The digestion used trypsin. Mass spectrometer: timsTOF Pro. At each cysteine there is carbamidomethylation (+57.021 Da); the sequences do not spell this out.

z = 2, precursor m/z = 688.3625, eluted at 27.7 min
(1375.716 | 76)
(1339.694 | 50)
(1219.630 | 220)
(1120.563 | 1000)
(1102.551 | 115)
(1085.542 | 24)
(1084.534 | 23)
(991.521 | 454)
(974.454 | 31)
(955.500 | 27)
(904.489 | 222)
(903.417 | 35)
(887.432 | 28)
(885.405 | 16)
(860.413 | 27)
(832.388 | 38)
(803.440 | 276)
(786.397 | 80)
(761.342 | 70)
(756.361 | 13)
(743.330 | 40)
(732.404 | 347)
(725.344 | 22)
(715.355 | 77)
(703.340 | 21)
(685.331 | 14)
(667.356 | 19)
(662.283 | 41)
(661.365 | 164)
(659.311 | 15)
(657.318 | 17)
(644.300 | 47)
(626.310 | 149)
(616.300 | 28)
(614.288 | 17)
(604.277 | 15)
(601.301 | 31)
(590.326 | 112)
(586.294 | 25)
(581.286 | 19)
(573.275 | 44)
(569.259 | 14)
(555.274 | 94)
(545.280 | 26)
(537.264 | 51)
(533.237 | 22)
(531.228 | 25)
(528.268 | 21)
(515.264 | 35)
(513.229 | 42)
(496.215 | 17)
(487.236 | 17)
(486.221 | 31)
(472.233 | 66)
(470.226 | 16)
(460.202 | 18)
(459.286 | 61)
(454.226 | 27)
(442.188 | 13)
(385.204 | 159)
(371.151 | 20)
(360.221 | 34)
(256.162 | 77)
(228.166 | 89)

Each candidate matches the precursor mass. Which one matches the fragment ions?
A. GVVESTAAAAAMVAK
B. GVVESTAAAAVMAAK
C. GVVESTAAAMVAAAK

Result: C, GVVESTAAAMVAAAK. b and y ions with a match: 13 for A, 13 for B and 15 for C.

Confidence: secure, 99%
Annotated peaks: 360.22 is y4, 459.29 is y5 +V, 590.33 is y6 +M, 661.37 is y7 +A, 732.40 is y8 +A, 803.44 is y9 +A, 904.49 is y10 +T, 991.52 is y11 +S, 1120.56 is y12 +E, 1219.63 is y13 +V, 256.16 is b3 +GVV, 385.20 is b4 +E, 472.23 is b5 +S, 573.28 is b6 +T, 715.36 is b8 +AA, 786.40 is b9 +A, 1102.55 is y12-H2O, 601.30 is y13-H2O^2+, 454.23 is b5-H2O, 555.27 is b6-H2O, 626.31 is b7-H2O, 228.17 is a3, 1375.72 is parent